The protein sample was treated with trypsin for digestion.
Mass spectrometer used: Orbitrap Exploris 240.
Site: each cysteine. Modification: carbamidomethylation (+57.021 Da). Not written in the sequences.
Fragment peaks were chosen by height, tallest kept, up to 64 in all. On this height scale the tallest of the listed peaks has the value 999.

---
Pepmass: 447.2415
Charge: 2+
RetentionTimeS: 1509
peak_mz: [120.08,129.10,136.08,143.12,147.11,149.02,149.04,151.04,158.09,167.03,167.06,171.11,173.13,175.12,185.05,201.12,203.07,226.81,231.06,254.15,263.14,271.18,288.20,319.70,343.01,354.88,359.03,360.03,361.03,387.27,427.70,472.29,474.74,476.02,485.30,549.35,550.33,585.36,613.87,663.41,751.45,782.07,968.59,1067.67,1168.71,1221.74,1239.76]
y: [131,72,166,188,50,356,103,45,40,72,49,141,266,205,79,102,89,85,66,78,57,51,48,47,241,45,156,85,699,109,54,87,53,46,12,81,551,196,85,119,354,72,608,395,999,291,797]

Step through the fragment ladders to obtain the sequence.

Precursor m/z = 447.2415, charge = 2+, neutral mass = 892.468 Da.

Beginning at water plus a proton (19.018), read the y ions from the C-terminus:
y1 175.12: +156.10 = R
y2 288.20: +113.08 = L/I
y3 387.27: +99.07 = V
y4 550.33: +163.06 = Y
y5 663.41: +113.08 = L/I
Difference between MH+ and the last y ion: 230.07 = perhaps D + D

Result: {230.07}LYVLR, incomplete where a mass is shown. Read L as L or I.

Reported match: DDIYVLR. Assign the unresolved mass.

DD accounts for the 230.07 gap (calc. 230.054).
The peptide's calculated mass is 892.465 Da.

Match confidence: 0.98
What each peak is: {"Imm-Y": 136.08, "y1-NH3+": 158.09, "y1+": 175.12, "a2+": 203.07, "b2+": 231.06, "y2-NH3+": 271.18, "y2+": 288.20, "y3+": 387.27, "y4+": 550.33, "y5+": 663.41}